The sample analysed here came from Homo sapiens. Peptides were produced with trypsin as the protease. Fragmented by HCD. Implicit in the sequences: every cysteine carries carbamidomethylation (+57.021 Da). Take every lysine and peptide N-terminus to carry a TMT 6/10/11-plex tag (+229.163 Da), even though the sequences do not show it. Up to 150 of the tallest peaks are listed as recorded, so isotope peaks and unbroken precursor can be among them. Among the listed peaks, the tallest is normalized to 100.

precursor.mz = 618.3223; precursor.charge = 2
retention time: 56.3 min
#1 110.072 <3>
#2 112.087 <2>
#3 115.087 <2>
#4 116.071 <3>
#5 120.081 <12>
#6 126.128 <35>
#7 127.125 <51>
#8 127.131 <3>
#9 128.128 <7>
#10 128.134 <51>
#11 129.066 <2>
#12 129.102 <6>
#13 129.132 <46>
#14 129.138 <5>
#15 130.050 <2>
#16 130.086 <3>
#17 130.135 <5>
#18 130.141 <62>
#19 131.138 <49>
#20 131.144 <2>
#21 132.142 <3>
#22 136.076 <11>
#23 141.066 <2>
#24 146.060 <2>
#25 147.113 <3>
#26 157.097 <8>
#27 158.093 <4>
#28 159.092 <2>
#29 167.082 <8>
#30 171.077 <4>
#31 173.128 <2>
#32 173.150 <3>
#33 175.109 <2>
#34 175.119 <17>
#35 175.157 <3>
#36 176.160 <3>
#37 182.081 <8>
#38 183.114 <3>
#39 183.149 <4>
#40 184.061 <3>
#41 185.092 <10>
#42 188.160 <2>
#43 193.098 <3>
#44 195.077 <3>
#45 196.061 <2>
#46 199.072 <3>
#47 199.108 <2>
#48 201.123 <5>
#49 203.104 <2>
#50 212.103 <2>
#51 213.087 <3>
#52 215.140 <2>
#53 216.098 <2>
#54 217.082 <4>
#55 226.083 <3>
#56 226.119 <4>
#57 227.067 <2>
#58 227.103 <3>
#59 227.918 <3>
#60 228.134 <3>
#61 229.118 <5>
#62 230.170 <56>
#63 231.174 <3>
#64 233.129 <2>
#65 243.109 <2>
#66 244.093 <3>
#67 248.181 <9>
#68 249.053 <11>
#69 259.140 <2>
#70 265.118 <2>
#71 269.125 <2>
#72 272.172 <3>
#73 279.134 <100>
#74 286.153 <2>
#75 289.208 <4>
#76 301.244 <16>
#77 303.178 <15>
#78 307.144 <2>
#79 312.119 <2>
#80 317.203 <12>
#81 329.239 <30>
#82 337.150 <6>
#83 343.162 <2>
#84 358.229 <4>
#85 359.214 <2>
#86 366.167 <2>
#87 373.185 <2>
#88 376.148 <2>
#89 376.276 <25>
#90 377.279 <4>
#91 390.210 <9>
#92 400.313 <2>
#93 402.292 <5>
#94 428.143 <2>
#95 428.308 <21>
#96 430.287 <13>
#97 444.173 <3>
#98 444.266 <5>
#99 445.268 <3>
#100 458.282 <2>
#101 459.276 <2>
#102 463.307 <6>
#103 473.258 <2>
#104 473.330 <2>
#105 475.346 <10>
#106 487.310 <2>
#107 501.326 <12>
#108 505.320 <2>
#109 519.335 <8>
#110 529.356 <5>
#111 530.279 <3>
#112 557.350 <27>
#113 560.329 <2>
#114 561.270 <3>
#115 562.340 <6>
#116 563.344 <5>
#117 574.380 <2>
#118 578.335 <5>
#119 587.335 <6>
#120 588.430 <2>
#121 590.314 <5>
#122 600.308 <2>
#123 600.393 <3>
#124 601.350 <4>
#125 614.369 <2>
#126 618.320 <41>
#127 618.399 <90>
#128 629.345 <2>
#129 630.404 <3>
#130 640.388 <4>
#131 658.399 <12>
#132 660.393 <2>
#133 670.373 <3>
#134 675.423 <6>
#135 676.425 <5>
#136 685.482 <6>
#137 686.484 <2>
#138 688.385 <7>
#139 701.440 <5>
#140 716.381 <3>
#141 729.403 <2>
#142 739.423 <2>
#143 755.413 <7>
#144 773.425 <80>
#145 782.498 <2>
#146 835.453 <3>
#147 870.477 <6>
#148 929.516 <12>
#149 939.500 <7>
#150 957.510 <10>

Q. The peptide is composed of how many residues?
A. Its length is 9 residues.

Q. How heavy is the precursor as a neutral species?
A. That works out to 1234.630 Da: (m/z − 1.00728) × 2.

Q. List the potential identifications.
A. VVETDPSPY
Estimated probability: 99%

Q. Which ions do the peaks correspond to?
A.
126.128 → tag reporter
127.125 → tag reporter
127.131 → tag reporter
128.128 → tag reporter
128.134 → tag reporter
129.132 → tag reporter
129.138 → tag reporter
130.135 → tag reporter
130.141 → tag reporter
131.138 → tag reporter
131.144 → tag reporter
132.142 → tag reporter M+1
136.076 → Y immonium
157.097 → internal PS-CO
167.082 → internal PS-H2O
182.081 → y1+
185.092 → internal PS
199.072 → internal TD-H2O
201.123 → internal VE-CO
213.087 → internal DP
217.082 → internal TD
229.118 → internal VE
230.170 → intact tag
231.174 → intact tag M+1
279.134 → y2+
301.244 → a1+
329.239 → b1+
366.167 → y3+
400.313 → a2+
428.308 → b2+
529.356 → a3+
557.350 → b3+
618.320 → parent++
630.404 → a4+
640.388 → b4-H2O+
658.399 → b4+
755.413 → b5-H2O+
773.425 → b5+
870.477 → b6+
929.516 → a7+
939.500 → b7-H2O+
957.510 → b7+